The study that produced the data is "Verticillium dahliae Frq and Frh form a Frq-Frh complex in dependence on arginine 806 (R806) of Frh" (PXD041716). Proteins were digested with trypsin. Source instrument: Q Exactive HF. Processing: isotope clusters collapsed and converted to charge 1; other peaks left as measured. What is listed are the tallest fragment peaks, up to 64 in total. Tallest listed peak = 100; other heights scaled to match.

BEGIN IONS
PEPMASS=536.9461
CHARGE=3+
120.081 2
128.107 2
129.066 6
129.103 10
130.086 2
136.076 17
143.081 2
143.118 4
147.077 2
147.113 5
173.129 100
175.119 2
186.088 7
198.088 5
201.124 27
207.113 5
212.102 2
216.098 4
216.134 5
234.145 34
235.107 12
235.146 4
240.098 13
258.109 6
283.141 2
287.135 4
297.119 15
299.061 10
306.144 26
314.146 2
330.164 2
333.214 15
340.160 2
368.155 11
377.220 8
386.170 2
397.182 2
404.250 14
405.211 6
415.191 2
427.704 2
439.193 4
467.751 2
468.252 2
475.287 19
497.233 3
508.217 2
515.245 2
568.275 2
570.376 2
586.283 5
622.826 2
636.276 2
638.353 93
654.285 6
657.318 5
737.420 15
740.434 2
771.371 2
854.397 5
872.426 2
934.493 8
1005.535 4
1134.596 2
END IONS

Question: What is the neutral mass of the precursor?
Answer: 1607.816 Da; that is (m/z − 1.00728) times 3.

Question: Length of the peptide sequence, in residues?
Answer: Residue count: 16.

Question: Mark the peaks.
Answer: 147.113 (y1); 234.145 (y2); 333.214 (y3); 404.250 (y4); 475.287 (y5); 638.353 (y6); 737.420 (y7); 201.124 (b2); 330.164 (b3); 515.245 (b5); 586.283 (b6); 657.318 (b7); 771.371 (b8); 129.103 (y1-H2O); 130.086 (y1-NH3); 216.134 (y2-H2O); 934.493 (y9-H2O); 467.751 (y9-H2O^2); 468.252 (y9-NH3^2); 1005.535 (y10-H2O); 497.233 (b5-H2O); 568.275 (b6-H2O); 854.397 (b9-H2O); 173.129 (a2); 129.066 (int(GA)); 143.081 (int(AA)); 186.088 (int(QG)); 198.088 (int(NT-H2O)); 207.113 (int(YA-CO)); 216.098 (int(NT)); 235.107 (int(YA)); 240.098 (int(EQ-H2O)); 258.109 (int(EQ)); 287.135 (int(ANT)); 306.144 (int(YAA)); 314.146 (int(GAAN)); 386.170 (int(EQGA)); 405.211 (int(VYAA)); 136.076 (Y immonium)

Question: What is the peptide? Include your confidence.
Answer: SIEQGAANTVYAAVSK (almost certain, 99%)